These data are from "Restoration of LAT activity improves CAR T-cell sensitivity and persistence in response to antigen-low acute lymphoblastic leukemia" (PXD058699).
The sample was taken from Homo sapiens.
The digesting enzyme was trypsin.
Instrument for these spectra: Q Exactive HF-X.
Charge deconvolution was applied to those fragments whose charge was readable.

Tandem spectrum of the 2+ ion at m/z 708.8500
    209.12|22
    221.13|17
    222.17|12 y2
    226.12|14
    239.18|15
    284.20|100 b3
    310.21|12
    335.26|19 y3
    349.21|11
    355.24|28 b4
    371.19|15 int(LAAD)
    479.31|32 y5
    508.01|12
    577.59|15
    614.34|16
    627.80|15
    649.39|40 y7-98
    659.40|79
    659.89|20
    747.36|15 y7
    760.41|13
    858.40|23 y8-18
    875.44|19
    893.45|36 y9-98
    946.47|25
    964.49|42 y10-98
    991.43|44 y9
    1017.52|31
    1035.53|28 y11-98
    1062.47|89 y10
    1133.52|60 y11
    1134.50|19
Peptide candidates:
  GILAADES[+79.9663]TGSIAK[+4.0251] (0.55)
  GILAADEST[+79.9663]GSIAK[+4.0251] (0.40)
The site of the modification is ambiguous.
Protein match: Fructose-bisphosphate aldolase A (ALDOA, P04075); Location: 29-42; Organism: Homo sapiens